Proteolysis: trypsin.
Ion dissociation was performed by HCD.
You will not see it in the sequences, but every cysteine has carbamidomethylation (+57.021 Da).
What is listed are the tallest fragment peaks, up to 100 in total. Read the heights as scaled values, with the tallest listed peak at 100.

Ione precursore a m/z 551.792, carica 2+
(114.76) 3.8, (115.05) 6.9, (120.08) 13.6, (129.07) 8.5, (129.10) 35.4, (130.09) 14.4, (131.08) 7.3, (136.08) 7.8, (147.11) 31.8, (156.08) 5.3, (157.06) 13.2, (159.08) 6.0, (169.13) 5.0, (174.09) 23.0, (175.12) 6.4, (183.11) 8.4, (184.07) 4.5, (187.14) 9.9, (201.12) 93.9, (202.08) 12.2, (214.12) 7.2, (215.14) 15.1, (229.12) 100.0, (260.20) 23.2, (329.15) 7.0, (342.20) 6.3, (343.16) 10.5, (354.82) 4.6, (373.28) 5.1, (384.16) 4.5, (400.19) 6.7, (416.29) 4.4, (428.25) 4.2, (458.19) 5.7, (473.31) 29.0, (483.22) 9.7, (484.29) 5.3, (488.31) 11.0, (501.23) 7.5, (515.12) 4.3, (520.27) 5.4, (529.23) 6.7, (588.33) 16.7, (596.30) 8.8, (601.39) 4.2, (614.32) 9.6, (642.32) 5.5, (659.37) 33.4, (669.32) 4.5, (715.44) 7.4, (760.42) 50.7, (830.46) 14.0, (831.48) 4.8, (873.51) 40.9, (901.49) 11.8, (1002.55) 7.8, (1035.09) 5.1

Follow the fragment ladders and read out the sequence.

In neutral form, the 2+ precursor at m/z 551.792 has a mass of 1101.569 Da.

y ladder from the C-terminus, baseline water + proton = 19.018:
y1 147.11: +128.09 = K
y2 260.20: +113.09 = L/I
y3 373.28: +113.08 = L/I
y4 488.31: +115.03 = D
y5 601.39: +113.08 = L/I
y6 715.44: +114.05 = N
y7 830.46: +115.02 = D
y8 901.49: +71.03 = A
MH+ exceeds the last y ion by 201.09, corresponding to possibly N + S (order not shown)

Reading, N- to C-terminus: <gap 201.09>ADNLDLLK (unresolved stretches are given as masses). Read L as L or I.

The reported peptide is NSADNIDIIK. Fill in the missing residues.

NS accounts for the 201.09 gap (calc. 201.075).
The whole peptide comes to 1101.567 Da, against 1101.569 measured.

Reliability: confident, 99%
Labelled peaks:
mz,ion
129.10,y1-H2O
130.09,y1-NH3
147.11,y1
174.09,a2
184.07,b2-H2O
202.08,b2
260.20,y2
373.28,y3
488.31,y4
601.39,y5
715.44,y6
830.46,y7
901.49,y8
Probable co-eluting peptide: VELTADGGVIK (2+, m/z 551.31): b2 229.12, b3 342.20, y5 473.31, y6 588.33, y7 659.37, y8 760.42, y9 873.51, y10 1002.55